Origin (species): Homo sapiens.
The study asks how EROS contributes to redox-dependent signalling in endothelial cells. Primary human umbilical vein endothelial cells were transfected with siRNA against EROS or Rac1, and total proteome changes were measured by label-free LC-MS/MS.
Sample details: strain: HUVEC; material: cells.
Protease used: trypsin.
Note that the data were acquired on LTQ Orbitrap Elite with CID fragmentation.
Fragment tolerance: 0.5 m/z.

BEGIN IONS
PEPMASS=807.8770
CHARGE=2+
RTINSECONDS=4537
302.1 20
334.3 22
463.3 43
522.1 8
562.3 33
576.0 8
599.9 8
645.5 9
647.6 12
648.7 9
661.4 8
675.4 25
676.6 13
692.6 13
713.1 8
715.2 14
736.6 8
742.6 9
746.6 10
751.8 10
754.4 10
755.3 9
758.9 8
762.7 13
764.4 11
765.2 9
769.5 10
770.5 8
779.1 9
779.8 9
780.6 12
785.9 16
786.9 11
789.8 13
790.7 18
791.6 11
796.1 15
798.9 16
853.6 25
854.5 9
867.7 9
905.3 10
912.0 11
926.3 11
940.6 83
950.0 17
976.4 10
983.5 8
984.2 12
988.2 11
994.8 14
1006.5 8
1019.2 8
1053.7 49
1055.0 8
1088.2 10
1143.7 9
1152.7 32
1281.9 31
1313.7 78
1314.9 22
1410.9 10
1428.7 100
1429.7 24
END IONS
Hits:
#1 FWEVISDEHGIDPA 99%
Calculated monoisotopic mass: 1613.7362 Da | Backbone bonds with an ion: 9 of 13 | Source protein: Tubulin beta-6 chain (TUBB6, Q9BUF5) | Location: 20-33 | Taxon: Homo sapiens | Measured neutral mass: 1613.739 Da | Residues whose order the peaks leave open: F1-W2, D7-E8, G10-I11, P13-A14
Peak assignments: y3 = 302.1; b2 = 334.3; b3 = 463.3; b4 = 562.3; a5 = 647.6; b5 = 675.4; b5 isotope = 676.6; b12(2+) = 715.2; b6 = 762.7; p-18(2+) = 798.9; y8 = 853.6; y8 isotope = 854.5; y9 = 940.6; b8 = 1006.5; y10 = 1053.7; b9 = 1143.7; y11 = 1152.7; y12 = 1281.9; b11 = 1313.7; b11 isotope = 1314.9; b12 = 1428.7; b12 isotope = 1429.7